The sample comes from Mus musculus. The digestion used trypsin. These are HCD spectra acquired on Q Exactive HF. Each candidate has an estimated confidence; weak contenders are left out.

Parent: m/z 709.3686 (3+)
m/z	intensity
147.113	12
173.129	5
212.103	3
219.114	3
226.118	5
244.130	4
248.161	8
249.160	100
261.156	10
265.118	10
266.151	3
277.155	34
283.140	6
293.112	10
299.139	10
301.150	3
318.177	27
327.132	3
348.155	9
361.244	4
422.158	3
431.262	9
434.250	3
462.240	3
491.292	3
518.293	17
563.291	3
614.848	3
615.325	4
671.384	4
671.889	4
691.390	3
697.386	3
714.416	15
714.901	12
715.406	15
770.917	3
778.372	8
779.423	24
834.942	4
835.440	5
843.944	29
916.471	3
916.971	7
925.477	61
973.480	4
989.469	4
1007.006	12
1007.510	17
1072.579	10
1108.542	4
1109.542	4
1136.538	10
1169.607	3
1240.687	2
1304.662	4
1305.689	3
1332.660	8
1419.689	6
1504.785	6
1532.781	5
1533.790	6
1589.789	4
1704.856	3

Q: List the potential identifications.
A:
1. LYYEESLRPNFPVSIGNK [0.99]

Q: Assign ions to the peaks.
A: 147.113 y1; 261.156 y2; 318.177 y3; 431.262 y4; 518.293 y5; 714.416 y7; 1072.579 y10; 614.848 y11^2; 671.384 y12^2; 714.901 y13^2; 779.423 y14^2; 843.944 y15^2; 925.477 y16^2; 1007.006 y17^2; 277.155 b2; 244.130 y2-NH3; 301.150 y3-NH3; 697.386 y7-NH3; 770.917 y14-NH3^2; 834.942 y15-H2O^2; 916.471 y16-H2O^2; 916.971 y16-NH3^2; 249.160 a2; 212.103 internal-PN; 265.118 internal-YE-CO; 293.112 internal-YE; 299.139 internal-YY-CO; 327.132 internal-YY; 422.158 internal-YEE; 671.889 y12^2 isotope; 715.406 y13^2 isotope; 835.440 y15-H2O^2 isotope; 1007.510 y17^2 isotope

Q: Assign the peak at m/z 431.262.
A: The annotation at m/z 431.262 is y4, which stands for the last 4 residues (IGNK), charge 1+.

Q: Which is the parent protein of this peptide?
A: Complement factor H (Cfh, P06909), residues 335 to 352; number of other genes with the same peptide: 1.

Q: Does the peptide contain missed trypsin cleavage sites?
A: None present.